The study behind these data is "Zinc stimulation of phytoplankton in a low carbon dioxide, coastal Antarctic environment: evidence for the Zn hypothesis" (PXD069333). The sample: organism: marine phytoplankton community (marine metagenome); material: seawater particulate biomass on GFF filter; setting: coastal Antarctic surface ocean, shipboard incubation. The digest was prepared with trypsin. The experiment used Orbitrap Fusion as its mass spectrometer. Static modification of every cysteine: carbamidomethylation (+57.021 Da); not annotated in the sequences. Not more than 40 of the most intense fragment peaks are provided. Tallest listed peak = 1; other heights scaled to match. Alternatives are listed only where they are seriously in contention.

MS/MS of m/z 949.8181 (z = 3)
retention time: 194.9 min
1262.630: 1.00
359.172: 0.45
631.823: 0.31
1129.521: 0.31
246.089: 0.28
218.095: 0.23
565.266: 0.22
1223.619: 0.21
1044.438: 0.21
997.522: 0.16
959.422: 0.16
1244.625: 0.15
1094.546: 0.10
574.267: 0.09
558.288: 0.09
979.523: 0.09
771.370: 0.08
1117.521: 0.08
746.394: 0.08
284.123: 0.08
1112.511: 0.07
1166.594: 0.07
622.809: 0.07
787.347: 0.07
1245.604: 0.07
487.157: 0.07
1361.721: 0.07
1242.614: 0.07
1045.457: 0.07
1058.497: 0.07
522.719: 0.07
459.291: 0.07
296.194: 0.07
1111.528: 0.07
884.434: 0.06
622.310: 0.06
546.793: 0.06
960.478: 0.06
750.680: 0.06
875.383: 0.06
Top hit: NMISGAAQADVALLMVPADGNFTTAIQK
Posterior probability: 90%
PTMs: none
Chemical formula: C123H203N33O40S2
Theoretical neutral mass: 2846.4307 Da
Mass error: +0.6 ppm
Intensity explained: 66%
Backbone bonds with an ion: 12 of 27
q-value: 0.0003
Neutral mass: 2846.432 Da
Residues whose order the peaks leave open: N1-M2, S4-A6, A7-D10, L14-M15, P17-A18, G20-T24, A25-K28
Interpreted peaks: 459.291 is y4, 979.523 is y9, 1094.546 is y10, 1262.630 is y12, 631.823 is y12^2, 1361.721 is y13, 246.089 is b2, 359.172 is b3, 574.267 is b6, 959.422 is b10, 1058.497 is b11, 1129.521 is b12, 1242.614 is b13, 1244.625 is y12-H2O, 1245.604 is y12-NH3, 622.809 is y12-H2O^2, 1111.528 is b12-H2O, 1112.511 is b12-NH3, 218.095 is a2, 284.123 is PAD internal